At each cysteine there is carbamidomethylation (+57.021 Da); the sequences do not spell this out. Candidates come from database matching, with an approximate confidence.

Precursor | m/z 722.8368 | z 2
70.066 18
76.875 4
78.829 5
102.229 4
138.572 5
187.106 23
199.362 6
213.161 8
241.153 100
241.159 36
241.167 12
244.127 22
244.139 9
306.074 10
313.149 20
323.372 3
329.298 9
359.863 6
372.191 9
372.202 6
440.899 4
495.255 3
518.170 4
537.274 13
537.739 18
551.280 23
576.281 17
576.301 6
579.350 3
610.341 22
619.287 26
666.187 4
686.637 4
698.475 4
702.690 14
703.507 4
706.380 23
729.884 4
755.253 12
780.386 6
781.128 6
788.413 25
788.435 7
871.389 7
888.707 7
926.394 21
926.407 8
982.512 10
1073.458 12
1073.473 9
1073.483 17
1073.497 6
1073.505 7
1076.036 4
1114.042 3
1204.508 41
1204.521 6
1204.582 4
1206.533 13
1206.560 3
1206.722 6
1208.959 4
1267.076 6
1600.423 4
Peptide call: (+26)-TLMFGSYLDDEK
Probability correct: 0.35
Other candidates: other (0.65)
Precursor neutral mass: 1443.659 Da
Assignments:
a2 213.161
b2 241.153
b3 372.191
b5 576.281
y5 619.287
y8 926.407
y9 1073.483
y10 1204.521

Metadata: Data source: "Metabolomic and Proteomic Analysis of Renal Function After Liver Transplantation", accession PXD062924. The biological source of the sample is Homo sapiens. Experimental condition: run type: pooled QC; method: iterative MS/MS, 8 µl injection, HSA/immunoglobulin depleted. The proteins had been digested by trypsin. Fragmentation mode: CID.